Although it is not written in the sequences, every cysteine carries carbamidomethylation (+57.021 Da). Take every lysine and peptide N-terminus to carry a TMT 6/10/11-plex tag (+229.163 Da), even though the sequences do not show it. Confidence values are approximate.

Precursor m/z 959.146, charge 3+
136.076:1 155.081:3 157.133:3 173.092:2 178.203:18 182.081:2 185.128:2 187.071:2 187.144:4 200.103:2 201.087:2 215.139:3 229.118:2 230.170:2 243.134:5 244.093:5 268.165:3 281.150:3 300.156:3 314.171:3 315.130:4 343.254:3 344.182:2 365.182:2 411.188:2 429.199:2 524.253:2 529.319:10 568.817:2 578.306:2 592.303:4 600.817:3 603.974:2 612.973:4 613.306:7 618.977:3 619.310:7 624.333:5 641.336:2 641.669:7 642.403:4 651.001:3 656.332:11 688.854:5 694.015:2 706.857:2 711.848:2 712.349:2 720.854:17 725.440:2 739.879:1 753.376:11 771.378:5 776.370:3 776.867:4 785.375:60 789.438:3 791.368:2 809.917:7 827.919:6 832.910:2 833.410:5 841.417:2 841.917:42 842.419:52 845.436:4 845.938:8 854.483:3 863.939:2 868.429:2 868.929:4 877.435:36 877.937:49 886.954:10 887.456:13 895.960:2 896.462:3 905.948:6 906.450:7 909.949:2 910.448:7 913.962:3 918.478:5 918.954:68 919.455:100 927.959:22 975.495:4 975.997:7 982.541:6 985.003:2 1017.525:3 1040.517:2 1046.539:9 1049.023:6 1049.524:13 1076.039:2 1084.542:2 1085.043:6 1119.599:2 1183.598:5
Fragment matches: 182.081 y1 +Y, 281.150 y2 +V, 343.254 b1 +L, 529.319 b3 +AD, 642.403 b4 +L, 789.438 b5 +M[Oxidation], 918.478 b6 +E, 1046.539 b7 +Q, 1183.598 b8 +H, 592.303 b8(2+), 656.332 b9(2+) +Q, 720.854 b10(2+) +E, 785.375 b11(2+) +E, 841.917 b12(2+) +L, 877.435 b13(2+) +A, 927.959 b14(2+) +T, 1049.023 b16(2+) +IE, 1084.542 b17(2+) +A, 906.450 y17-H2O(2+), 725.440 b5-CH4SO, 854.483 b6-CH4SO, 982.541 b7-CH4SO, 1119.599 b8-CH4SO, 711.848 b10-H2O(2+), 776.370 b11-H2O(2+), 776.867 b11-NH3(2+), 832.910 b12-H2O(2+), 833.410 b12-NH3(2+), 868.429 b13-H2O(2+), 868.929 b13-NH3(2+), 918.954 b14-H2O(2+), 975.495 b15-H2O(2+), 1040.517 b16-NH3(2+), 155.081 internal AT-H2O, 157.133 internal LA-CO, 173.092 internal AT, 185.128 internal LA, 187.071 internal AD, 187.144 internal TI-CO, 200.103 internal AGA, 201.087 internal EA, 215.139 internal TI, 229.118 internal DL, 243.134 internal EL, 244.093 internal DAG, 300.156 internal ADL, 314.171 internal ELA, 315.130 internal DAGA, 344.182 internal TIE, 429.199 internal EALD, 136.076 imm(Y), 230.170 cleaved tag, 712.349 b10-H2O(2+) isotope, 842.419 b12(2+) isotope, 877.937 b13(2+) isotope, 919.455 b14-H2O(2+) isotope, 975.997 b15-H2O(2+) isotope, 1049.524 b16(2+) isotope
Sequence: LADLM[Oxidation]EQHQEELATIEALDAGAVY [99%]
Modifications: oxidation on M5
Formula: C122[13C]4H200N29[15N]O44S
Theoretical neutral mass: 2874.4160 Da
Intensity explained: 77%
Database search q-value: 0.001
Protein's organism: Mus musculus
Cleavage: one end was not made by the enzyme
Stretches of unproven order: A2-D3, I15-E16, L18-A22

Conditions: The material is from Mus musculus. Conditions of this sample: run type: fraction series; material: liver; genotype: Hlcs floxed; time: 24 h fasted; tmt mix: eGFP-injected control and iCre-injected Hlcs liver knockout; fraction: 19. Protease used: trypsin. Acquisition details: instrument Orbitrap Fusion Lumos, fragmentation HCD.